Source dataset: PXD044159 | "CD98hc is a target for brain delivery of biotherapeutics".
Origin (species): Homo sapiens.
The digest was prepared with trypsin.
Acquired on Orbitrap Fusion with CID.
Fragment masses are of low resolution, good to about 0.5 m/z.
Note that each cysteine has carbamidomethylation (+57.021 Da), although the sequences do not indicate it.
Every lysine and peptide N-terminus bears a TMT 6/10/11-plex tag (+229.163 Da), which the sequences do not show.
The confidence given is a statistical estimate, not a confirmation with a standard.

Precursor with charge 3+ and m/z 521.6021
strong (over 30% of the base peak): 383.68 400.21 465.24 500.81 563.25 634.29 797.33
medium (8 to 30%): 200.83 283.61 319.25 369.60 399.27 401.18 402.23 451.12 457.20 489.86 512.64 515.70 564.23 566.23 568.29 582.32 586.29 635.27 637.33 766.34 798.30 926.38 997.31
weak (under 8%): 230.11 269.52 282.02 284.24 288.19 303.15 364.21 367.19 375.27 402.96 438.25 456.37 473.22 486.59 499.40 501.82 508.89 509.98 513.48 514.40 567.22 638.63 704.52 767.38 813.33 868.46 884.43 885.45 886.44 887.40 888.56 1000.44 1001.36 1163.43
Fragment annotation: 303.15 y3+ +GAR; 400.21 y4+ +P; 200.83 y4++; 563.25 y5+ +Y; 634.29 y6+ +A; 797.33 y7+ +Y; 399.27 y7++; 926.38 y8+ +Q[Deamidated]; 997.31 y9+ +A; 499.40 y9++; 367.19 b1+ +H; 438.25 b2+ +A; 566.23 b3+ +Q; 283.61 b3++; 637.33 b4+ +A; 319.25 b4++; 766.34 b5+ +Q[Deamidated]; 383.68 b5++; 465.24 b6++ +Y; 1000.44 b7+ +A; 500.81 b7++; 1163.43 b8+ +Y; 582.32 b8++; 515.70 precursor-H2O+++; 401.18 y4+ M+1; 564.23 y5+ M+1; 567.22 b3+ M+1; 635.27 y6+ M+1; 767.38 b5+ M+1; 798.30 y7+ M+1; 1001.36 b7+ M+1
Candidate sequences:
1. HAQAQ[Deamidated]YAYPGAR	high, 99%
Modifications: deamidation on Q5
Elemental formula: C67[13C]4H104N19[15N]O20
Calculated mass: 1561.7840 Da
Protein's organism: Homo sapiens
Precursor neutral mass: 1561.784 Da
Order not shown by the fragments: G10-R12